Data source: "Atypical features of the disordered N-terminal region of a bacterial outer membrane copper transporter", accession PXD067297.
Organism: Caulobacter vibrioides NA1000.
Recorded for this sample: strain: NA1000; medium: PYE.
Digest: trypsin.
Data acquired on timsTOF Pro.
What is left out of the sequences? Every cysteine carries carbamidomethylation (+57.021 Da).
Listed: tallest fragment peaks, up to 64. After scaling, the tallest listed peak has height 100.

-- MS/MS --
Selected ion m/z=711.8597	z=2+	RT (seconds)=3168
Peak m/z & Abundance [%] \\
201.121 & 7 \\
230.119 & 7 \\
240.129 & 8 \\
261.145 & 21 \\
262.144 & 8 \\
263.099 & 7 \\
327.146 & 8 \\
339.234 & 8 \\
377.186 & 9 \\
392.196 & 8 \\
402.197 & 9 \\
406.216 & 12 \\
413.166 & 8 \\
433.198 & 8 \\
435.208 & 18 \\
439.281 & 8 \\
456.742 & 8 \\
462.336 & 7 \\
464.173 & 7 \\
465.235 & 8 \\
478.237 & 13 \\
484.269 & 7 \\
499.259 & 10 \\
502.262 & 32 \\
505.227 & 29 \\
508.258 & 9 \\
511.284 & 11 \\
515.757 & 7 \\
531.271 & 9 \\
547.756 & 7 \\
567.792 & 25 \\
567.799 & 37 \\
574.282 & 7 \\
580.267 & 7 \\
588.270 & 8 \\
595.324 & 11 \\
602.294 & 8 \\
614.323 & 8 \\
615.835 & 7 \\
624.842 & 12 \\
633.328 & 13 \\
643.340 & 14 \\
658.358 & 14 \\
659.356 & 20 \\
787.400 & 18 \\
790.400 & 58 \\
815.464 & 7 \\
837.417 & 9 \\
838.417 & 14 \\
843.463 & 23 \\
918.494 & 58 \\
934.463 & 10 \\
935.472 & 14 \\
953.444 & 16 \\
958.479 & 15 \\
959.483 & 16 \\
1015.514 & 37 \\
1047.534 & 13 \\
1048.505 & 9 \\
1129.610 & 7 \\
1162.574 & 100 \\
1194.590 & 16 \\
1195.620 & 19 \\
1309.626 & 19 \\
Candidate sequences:
- IDFEKPLDGFLE (confidence 0.99)
Error: -2.1 ppm
Explained intensity: 48%
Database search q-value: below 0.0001
Source protein: TetR-family transcriptional regulator (CCNA_02691, A0A0H3CAH4)
Residues: 96-107
Protein's organism: Caulobacter vibrioides
Neutral mass: 1421.705 Da
Order not fixed by the main ion series: P6-L7, L11-E12
Identified fragments:
201.121	a2
261.145	y2
465.235	y4
499.259	b9-H2O(2+)
505.227	b4
508.258	b9(2+)
515.757	y9-NH3(2+)
580.267	y5
633.328	b5
790.400	y7
815.464	a7
843.463	b7
918.494	y8
958.479	b8
959.483	b8 isotope
1015.514	b9
1047.534	y9
1162.574	b10
1194.590	y10
1309.626	y11